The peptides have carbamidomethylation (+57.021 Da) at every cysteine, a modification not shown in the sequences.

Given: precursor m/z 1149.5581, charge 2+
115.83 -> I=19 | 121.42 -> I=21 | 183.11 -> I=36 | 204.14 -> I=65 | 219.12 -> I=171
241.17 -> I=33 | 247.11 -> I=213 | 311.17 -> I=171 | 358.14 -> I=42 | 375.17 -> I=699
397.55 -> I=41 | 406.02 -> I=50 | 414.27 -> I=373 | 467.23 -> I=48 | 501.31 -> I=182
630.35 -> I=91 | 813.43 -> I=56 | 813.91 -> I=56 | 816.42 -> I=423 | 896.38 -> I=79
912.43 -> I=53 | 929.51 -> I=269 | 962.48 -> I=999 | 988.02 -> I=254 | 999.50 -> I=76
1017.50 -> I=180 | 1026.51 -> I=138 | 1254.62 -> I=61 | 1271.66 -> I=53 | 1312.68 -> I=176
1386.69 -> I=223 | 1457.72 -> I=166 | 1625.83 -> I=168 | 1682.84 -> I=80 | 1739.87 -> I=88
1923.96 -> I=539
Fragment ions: 204.14 -> y2 +GK, 414.27 -> y4 +PL, 501.31 -> y5 +S, 630.35 -> y6 +E, 816.42 -> y8 +GE, 929.51 -> y9 +L, 1271.66 -> y12 +QDV, 1386.69 -> y13 +D, 1457.72 -> y14 +A, 1625.83 -> y16 +PA, 1682.84 -> y17 +G, 1739.87 -> y18 +G, 1923.96 -> y20 +PS, 962.48 -> y20++, 1026.51 -> y21++ +Q, 247.11 -> b2 +M(ox)V, 375.17 -> b3 +Q, 912.43 -> b10, 1254.62 -> y12-NH3, 1017.50 -> y21-H2O++, 183.11 -> b2-CH4SO, 311.17 -> b3-CH4SO, 358.14 -> b3-NH3, 219.12 -> a2, 467.23 -> PSGGPA internal
Call: M(ox)VQPSGGPAADQDVLGEESPLGK
Certainty: 99%
PTMs: oxidation on M1
Calculated monoisotopic mass: 2297.0845 Da
Precursor error: +7.4 ppm
Taxon: Homo sapiens

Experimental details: Sampled organism(s): Homo sapiens. Fragmentation type: HCD.